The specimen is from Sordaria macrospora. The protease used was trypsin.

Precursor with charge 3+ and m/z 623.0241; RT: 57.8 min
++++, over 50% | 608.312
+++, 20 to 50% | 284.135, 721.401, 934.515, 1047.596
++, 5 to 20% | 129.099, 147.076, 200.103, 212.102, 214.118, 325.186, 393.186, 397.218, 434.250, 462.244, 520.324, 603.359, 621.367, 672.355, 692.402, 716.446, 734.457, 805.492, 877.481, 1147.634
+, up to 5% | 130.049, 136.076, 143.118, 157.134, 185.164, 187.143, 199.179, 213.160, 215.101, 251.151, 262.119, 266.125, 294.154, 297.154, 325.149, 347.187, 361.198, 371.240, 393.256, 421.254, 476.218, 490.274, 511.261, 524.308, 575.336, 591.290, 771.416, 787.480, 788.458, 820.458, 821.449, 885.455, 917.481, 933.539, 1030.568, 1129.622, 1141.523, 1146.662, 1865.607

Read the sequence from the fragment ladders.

Given a precursor m/z of 623.0241 and a charge of 3+, the neutral mass equals 1866.050 Da.

Series: y; read from: C-terminus; start: water plus a proton (19.018):
y1 147.076: +128.058 = Q
y2 284.135: +137.059 = H
y3 397.218: +113.083 = L/I
y4 511.261: +114.043 = N
y5 608.312: +97.051 = P
y6 721.401: +113.089 = L/I
y7 820.458: +99.057 = V
y8 877.481: +57.023 = G
y9 934.515: +57.034 = G
From the last y ion to the intact peptide (MH+): 932.54 = a gap, left open

b series (read from the N-terminus; start 1.007, a proton):
b 421.254: +420.247 = a gap, left open
b 520.324: +99.070 = V
b 621.367: +101.043 = T
b 734.457: +113.090 = L/I
b 805.492: +71.035 = A
b 933.539: +128.047 = Q
b 1047.596: +114.057 = possibly N, or G + G
b 1146.662: +99.066 = V

Combined: (420.247 Da)VTLAQGGVLPNLHQ. These steps give only the mass of each gap. Read L as L or I.

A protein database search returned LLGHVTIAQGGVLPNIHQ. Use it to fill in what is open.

The gap of 420.247 is LLGH, calculated 420.249.
Total: 1866.048 Da calculated, 1866.050 Da from the precursor.

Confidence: very strong, 99%
Annotated peaks: y1 (147.076) | y2 (284.135) | y3 (397.218) | y4 (511.261) | y5 (608.312) | y6 (721.401) | y6++ (361.198) | y7 (820.458) | y8 (877.481) | y9 (934.515) | b4 (421.254) | b5 (520.324) | b6 (621.367) | b7 (734.457) | b8 (805.492) | b9 (933.539) | b11 (1047.596) | b11++ (524.308) | b12 (1146.662) | y1-NH3 (130.049) | y2-H2O (266.125) | y5-NH3 (591.290) | y9-NH3 (917.481) | b6-H2O (603.359) | b7-H2O (716.446) | b8-H2O (787.480) | b11-NH3 (1030.568) | b12-NH3 (1129.622) | a2 (199.179) | internal VL-CO (185.164) | internal AQ (200.103) | internal PN (212.102) | internal VL (213.160) | internal GGV (214.118) | internal IH (251.151) | internal GHV (294.154) | internal LPN (325.186) | internal PNIH (462.244)